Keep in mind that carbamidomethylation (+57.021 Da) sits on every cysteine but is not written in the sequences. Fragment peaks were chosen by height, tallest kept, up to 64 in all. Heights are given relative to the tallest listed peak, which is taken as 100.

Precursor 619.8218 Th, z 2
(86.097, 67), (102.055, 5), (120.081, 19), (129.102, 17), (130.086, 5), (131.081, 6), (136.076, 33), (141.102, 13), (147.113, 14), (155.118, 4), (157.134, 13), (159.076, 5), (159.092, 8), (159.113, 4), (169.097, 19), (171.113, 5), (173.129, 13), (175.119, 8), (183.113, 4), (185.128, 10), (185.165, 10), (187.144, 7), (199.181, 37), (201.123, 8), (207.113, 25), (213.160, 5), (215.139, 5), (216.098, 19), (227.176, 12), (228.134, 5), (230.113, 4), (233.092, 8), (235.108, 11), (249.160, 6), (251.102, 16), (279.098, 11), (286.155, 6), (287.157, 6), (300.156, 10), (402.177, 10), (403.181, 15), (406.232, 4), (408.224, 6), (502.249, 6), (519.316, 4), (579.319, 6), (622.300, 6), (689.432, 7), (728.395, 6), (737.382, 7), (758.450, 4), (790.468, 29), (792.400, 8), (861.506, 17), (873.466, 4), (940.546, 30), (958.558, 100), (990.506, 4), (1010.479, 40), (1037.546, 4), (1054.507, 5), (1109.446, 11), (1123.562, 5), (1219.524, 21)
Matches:
1) IADFGLSNVM(ox)R (probable)
Elemental formula: C53H87N15O17S | Calculated monoisotopic mass: 1237.6125 Da | Precursor mass error: +13.3 ppm | Share of listed intensity explained: 18% | Bond coverage: 5 of 10 | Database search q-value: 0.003 | Residues whose order the peaks leave open: I1-A2, G5-L6, S7-M10
Explained peaks: 86.10 (immonium L/I), 120.08 (immonium F), 157.13 (a2), 175.12 (y1), 185.13 (b2), 300.16 (b3), 622.30 (y5), 792.40 (y7), 990.51 (y9-CH4SO), 1054.51 (y9)

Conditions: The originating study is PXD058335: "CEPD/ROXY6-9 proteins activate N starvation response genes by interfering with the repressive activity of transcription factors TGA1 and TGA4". Sample source (organism): Arabidopsis thaliana. Experimental condition: strain: Col-0; material: root; treatment: biotin 150 µM, 1 h; extract: streptavidin pull-down of biotinylated proteins. Digestion of the proteins employed trypsin. The instrument in this experiment was Q Exactive HF. Fragment m/z values are singly charged equivalents where a charge could be assigned, and as recorded otherwise.